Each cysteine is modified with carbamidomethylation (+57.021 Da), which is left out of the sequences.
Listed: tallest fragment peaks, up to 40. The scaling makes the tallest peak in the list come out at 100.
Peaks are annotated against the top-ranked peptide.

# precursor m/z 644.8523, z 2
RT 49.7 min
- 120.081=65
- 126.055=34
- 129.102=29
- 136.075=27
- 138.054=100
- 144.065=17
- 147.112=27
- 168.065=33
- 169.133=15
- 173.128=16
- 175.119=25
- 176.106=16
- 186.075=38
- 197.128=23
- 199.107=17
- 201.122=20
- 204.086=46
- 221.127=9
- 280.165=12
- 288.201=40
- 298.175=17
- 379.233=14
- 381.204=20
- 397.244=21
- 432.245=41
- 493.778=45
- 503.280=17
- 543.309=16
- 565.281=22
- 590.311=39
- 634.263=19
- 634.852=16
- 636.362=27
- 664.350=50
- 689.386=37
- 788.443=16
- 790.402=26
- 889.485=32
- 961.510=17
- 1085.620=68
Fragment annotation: 147.112 -> y1 +K, 432.245 -> y4 +PTS, 503.280 -> y5 +A, 590.311 -> y6 +S, 689.386 -> y7 +V, 788.443 -> y8 +V, 493.778 -> y10^2 +PT, 197.128 -> b2 +VP, 298.175 -> b3 +T, 397.244 -> b4 +V, 129.102 -> y1-H2O, 280.165 -> b3-H2O, 379.233 -> b4-H2O, 636.362 -> b7-H2O, 169.133 -> a2, 138.054 -> HexNAc fragment oxonium, 144.065 -> HexNAc fragment oxonium, 168.065 -> HexNAc-2H2O oxonium, 186.075 -> HexNAc-H2O oxonium, 204.086 -> HexNAc oxonium, 543.309 -> Y0^2, 1085.620 -> Y0, 173.128 -> internal TV-CO, 199.107 -> internal PT, 201.122 -> internal TV
Best candidate: VPTVVSAPTSK + O-linked sugar of composition HexNAc1 (+203.079 Da) (site open) (90%)
Observed mass: 1287.690 Da

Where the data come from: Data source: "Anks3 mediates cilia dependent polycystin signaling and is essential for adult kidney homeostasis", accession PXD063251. Species: Mus musculus. The sample: strain: Pkd1 flox/flox; Pax8rtTA; TetOCre; material: primary kidney cell culture; extract: anti-Anks3 immunoprecipitate, 75 kDa gel band. The proteins were cleaved with trypsin. Data were collected on Q Exactive Plus.